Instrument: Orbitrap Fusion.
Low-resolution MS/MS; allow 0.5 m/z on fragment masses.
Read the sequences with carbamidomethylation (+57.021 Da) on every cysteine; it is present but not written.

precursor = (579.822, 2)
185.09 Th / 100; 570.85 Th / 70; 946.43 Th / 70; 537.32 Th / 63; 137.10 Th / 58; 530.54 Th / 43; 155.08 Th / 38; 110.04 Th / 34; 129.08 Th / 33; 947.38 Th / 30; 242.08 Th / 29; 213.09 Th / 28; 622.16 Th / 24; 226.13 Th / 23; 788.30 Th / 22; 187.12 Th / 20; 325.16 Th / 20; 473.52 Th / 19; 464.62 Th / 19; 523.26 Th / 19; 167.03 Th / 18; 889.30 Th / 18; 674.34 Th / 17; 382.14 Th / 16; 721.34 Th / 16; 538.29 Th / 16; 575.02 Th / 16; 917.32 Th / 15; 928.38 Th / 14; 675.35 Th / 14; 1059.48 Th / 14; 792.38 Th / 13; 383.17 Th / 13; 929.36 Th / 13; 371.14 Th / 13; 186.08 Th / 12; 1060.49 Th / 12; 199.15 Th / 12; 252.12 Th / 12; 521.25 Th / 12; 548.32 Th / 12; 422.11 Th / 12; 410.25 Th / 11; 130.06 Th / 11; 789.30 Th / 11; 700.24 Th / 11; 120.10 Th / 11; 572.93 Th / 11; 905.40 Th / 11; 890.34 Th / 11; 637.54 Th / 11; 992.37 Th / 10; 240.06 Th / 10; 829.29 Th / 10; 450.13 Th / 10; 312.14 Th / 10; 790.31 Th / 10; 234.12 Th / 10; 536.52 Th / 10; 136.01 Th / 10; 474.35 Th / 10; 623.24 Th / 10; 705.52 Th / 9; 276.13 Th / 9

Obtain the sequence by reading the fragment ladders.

Precursor m/z = 579.822, charge = 2+, neutral mass = 1157.629 Da.

For the y series, read from the C-terminus and start from water plus a proton (19.018):
y? 155.08: +136.06 = a gap of unknown composition
y? 226.13: +71.05 = A
y? 325.16: +99.03 = V
y? 537.32: +212.16 = a gap (could be D + P, or L/I + V, in either order)
y? 674.34: +137.02 = H
y? 788.30: +113.96 = N
y? 889.30: +101.00 = T
y? 946.43: +57.13 = G
y? 1059.48: +113.05 = L/I
From the last y ion up to MH+: 99.16 = V

b ladder (N-terminus first), start = proton (1.007):
b2 213.09: +212.08 = a gap (could be D + P, or L/I + V, in either order)
b4 371.14: +158.05 = a gap (could be A + S, or G + T, in either order)

These steps get as far as VLGTNH{212.16}VA{136.06}, leaving the gaps open. L stands for leucine or isoleucine, which have the same mass.

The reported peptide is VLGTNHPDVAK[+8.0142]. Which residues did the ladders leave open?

The gap of 212.16 is PD, calculated 212.080.
The gap of 136.06 is K[+8.0142], calculated 136.109.
Peptide mass: 1157.628 Da (calculated).

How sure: 0.99
Explained peaks: y1 +K[+8.0142] (155.08) | y2 +A (226.13) | y3 +V (325.16) | y5 +PD (537.32) | y6 +H (674.34) | y7 +N (788.30) | y8 +T (889.30) | y9 +G (946.43) | y10 +L (1059.48) | y10^2 (530.54) | b2 +VL (213.09) | b4 +GT (371.14) | y1-H2O (137.10) | y9-H2O (928.38) | b3-H2O (252.12) | a2 (185.09) | a3 (242.08) | a9 (905.40) | precursor-H2O^2 (570.85) | immonium H (110.04) | y5 iso1 (538.29) | y7 iso1 (789.30) | y8 iso1 (890.34) | y9 iso1 (947.38)